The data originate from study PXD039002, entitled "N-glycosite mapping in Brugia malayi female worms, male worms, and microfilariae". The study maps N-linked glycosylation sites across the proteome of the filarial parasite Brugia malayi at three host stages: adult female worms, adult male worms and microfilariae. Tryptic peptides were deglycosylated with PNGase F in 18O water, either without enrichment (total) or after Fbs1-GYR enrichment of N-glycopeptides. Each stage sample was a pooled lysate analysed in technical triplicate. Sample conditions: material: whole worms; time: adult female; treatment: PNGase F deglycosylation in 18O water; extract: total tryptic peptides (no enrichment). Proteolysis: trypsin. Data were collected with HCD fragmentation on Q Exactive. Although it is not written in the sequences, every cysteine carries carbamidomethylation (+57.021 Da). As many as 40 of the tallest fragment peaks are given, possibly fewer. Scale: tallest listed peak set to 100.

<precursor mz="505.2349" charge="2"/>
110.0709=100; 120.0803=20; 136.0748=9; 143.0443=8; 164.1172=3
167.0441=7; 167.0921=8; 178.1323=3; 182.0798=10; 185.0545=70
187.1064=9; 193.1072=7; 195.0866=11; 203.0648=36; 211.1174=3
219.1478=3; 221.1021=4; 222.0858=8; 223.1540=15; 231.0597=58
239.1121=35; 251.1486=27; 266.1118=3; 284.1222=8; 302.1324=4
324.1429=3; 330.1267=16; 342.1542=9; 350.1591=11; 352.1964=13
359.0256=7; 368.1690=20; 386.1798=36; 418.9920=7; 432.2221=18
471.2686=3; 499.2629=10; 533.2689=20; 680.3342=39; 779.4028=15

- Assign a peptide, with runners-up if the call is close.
  DDVFTHLY
Confidence: 98%

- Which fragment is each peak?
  {"110.0709": "H immonium", "120.0803": "F immonium", "136.0748": "Y immonium", "182.0798": "y1", "203.0648": "a2", "211.1174": "TH-28 internal", "221.1021": "TH-18 internal", "223.1540": "HL-28 internal", "231.0597": "b2", "239.1121": "TH internal", "251.1486": "HL internal", "302.1324": "a3", "330.1267": "b3", "352.1964": "THL internal", "368.1690": "FTH-18 internal", "386.1798": "FTH internal", "432.2221": "y3", "499.2629": "FTHL internal", "533.2689": "y4", "680.3342": "y5", "779.4028": "y6"}

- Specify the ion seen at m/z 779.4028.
  The signal at m/z 779.4028 is annotated y6: the last 6 residues (VFTHLY), charge 1+.